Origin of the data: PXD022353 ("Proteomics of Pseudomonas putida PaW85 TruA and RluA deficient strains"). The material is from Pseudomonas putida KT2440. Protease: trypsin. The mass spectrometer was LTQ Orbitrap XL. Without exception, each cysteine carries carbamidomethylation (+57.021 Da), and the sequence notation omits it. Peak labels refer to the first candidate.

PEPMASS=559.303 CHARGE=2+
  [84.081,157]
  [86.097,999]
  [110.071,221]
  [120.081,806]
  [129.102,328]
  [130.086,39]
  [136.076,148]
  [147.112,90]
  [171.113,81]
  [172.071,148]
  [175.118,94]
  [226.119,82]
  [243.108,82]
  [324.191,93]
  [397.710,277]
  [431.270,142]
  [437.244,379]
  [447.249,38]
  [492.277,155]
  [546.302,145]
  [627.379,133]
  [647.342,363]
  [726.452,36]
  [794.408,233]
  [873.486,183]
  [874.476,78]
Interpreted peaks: 147.112 = y1 +K | 431.270 = y4 +AGR | 546.302 = y5 +D | 647.342 = y6 +T | 794.408 = y7 +F | 397.710 = y7²⁺ | 447.249 = y8²⁺ +V | 324.191 = b3 +[Gln->pyro-Glu]-QLV | 129.102 = y1-H2O | 130.086 = y1-NH3 | 84.081 = immonium K-NH3 | 86.097 = immonium L/I | 120.081 = immonium F
ID: [Gln->pyro-Glu]-QLVFTDAGRK
Probability correct: 0.99
PTMs: cyclisation to pyroglutamate on the N-terminus
Formula: C50H80N14O15
Explained intensity: 67%
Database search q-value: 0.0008
Taxon: Pseudomonas putida
Precursor neutral mass: 1116.591 Da